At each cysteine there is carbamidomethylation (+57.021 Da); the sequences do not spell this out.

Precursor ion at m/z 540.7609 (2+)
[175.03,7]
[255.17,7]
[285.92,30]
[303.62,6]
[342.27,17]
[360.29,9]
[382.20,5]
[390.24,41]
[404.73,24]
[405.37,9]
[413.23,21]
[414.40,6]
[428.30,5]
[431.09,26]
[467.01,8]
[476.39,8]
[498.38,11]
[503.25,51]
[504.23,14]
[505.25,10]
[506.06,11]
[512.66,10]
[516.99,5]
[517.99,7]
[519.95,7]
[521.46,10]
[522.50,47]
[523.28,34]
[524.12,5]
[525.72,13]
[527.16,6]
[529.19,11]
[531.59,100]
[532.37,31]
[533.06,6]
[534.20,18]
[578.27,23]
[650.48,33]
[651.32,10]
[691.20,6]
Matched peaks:
175.03,y1
390.24,y3
503.25,y4
650.48,y5
404.73,y7++
360.29,b3
431.09,b4
578.27,b5
691.20,b6
255.17,b2-H2O
342.27,b3-H2O
413.23,b4-H2O
531.59,parent-H2O++
414.40,b4-H2O 13C
504.23,y4 13C
651.32,y5 13C
Assignment: [-17.0265]-CESAFLSKR
ID confidence: 99%
Runners-up: none
Mods: ammonia loss on the N-terminus
Calculated mass: 1079.5070 Da
Cleavages seen: 6 of 8
Organism: Homo sapiens

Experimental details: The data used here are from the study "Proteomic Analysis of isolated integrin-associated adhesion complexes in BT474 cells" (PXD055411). organism=Homo sapiens. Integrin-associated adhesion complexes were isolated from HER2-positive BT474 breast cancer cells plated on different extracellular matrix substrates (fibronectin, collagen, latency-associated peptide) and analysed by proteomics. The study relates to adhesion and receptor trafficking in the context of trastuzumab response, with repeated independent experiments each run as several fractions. Sample details: strain: BT474; material: isolated integrin-associated adhesion complexes. These spectra were measured on LTQ FT. Fragment m/z values are accurate only to about 0.5.